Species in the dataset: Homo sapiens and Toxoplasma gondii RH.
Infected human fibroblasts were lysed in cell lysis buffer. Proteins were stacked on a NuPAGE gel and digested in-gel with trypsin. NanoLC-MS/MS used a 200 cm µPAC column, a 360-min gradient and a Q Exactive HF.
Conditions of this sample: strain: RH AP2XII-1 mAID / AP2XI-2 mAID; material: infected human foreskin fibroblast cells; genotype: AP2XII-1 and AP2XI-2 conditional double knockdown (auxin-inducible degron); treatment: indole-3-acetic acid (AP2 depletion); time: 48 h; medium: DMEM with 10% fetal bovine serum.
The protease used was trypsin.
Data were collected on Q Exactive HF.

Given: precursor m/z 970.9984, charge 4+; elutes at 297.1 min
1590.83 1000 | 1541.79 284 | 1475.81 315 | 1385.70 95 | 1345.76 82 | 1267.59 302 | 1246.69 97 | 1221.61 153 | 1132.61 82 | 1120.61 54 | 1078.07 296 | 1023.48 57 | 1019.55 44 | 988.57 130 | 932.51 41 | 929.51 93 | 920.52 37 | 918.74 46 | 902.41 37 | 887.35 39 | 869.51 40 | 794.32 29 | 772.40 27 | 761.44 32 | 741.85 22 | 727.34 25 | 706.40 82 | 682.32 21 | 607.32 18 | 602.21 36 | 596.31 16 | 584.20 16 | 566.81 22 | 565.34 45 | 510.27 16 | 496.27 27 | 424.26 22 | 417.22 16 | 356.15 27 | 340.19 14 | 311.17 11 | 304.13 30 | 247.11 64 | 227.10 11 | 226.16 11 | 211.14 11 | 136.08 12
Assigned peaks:
PL internal 211.14
PK internal 226.16
PE internal 227.10
y2 247.11
y3 304.13
PEI internal 340.19
PEE internal 356.15
y4 417.22
PVVQ internal 424.26
b5 496.27
b10^2 510.27
PKPEI internal 565.34
b11^2 566.81
PEEMD internal 602.21
b7 706.40
b11 1132.61
b14 1475.81
b15 1590.83
Peptide call: RGPANPLPDTIIVMDPKPEIPVVQPEEMDEGVLGPM
Chance of being right: 90%
Modifications: none
Formula: C171H278N42O54S3
Calculated monoisotopic mass: 3879.9461 Da
Precursor mass error: +4.7 ppm
Share of listed intensity explained: 46%
Precursor neutral mass: 3879.964 Da
Order not fixed by the main ion series: R1-N5, P6-L7, P8-T10, I12-M14, P16-V32, P35-M36